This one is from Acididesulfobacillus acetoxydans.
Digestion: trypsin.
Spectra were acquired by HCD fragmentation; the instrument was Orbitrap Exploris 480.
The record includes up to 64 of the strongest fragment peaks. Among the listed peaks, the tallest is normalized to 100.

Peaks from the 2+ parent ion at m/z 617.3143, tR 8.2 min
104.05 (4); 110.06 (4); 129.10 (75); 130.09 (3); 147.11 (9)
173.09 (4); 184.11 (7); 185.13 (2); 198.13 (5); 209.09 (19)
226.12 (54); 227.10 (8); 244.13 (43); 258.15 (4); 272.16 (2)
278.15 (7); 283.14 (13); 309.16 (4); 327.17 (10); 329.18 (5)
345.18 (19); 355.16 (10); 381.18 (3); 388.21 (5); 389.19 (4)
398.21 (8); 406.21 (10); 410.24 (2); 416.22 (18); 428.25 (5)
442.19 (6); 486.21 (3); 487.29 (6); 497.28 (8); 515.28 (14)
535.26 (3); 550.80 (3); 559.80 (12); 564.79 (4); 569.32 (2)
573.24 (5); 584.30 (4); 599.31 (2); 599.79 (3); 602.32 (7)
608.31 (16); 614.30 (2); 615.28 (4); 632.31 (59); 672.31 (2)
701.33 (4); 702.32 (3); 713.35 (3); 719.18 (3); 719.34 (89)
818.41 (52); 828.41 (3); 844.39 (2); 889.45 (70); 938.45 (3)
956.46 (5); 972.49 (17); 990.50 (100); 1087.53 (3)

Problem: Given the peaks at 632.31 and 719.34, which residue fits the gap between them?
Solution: Gap of 87.03 observed, consistent with residue mass 87.03 for serine (S).

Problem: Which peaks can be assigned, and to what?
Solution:
- 147.11: y1 +K
- 278.15: y2 +M
- 406.21: y3 +Q
- 535.26: y4 +E
- 632.31: y5 +P
- 719.34: y6 +S
- 818.41: y7 +V
- 889.45: y8 +A
- 990.50: y9 +T
- 559.80: y10++ +K
- 244.13: b2 +DK
- 345.18: b3 +T
- 416.22: b4 +A
- 515.28: b5 +V
- 258.15: b5++
- 602.32: b6 +S
- 828.41: b8 +PE
- 129.10: y1-H2O
- 130.09: y1-NH3
- 389.19: y3-NH3
- 614.30: y5-H2O
- 615.28: y5-NH3
- 701.33: y6-H2O
- 972.49: y9-H2O
- 550.80: y10-H2O++
- 226.12: b2-H2O
- 227.10: b2-NH3
- 327.17: b3-H2O
- 398.21: b4-H2O
- 497.28: b5-H2O
- 584.30: b6-H2O
- 487.29: a5
- 608.31: prec-H2O++
- 173.09: int. TA
- 272.16: int. TAV
- 355.16: int. PEQ
- 442.19: int. SPEQ
- 486.21: int. PEQM
- 104.05: imm(M)

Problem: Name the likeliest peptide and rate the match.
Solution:
1) DKTAVSPEQMK (prob. 0.99)

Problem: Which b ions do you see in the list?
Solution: b2, b3, b4, b5, b6 and b8.